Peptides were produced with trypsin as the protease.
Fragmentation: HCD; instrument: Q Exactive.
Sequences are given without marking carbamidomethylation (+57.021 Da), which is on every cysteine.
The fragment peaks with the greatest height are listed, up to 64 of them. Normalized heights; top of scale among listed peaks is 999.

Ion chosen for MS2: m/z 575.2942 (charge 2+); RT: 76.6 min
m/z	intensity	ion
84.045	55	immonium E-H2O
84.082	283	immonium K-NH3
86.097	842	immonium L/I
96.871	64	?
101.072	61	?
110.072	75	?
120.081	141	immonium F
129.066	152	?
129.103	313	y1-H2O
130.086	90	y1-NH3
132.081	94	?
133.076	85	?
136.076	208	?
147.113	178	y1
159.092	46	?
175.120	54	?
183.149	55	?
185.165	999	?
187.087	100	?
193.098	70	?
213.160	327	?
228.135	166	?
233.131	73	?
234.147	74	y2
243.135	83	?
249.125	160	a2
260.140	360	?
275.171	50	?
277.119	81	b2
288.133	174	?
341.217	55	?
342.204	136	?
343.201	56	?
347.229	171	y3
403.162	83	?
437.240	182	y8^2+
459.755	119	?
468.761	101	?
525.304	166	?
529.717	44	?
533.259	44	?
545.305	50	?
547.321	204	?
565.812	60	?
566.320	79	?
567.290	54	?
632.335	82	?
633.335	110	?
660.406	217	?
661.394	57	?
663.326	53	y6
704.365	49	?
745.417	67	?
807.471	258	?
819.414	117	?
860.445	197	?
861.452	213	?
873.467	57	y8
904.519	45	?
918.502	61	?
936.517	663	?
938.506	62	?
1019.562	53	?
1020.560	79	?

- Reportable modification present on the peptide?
  No modifications to list.

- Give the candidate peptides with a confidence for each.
  FEPLNSDLSK
Confidence: 98%

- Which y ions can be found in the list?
  y1, y2, y3, y6 and y8.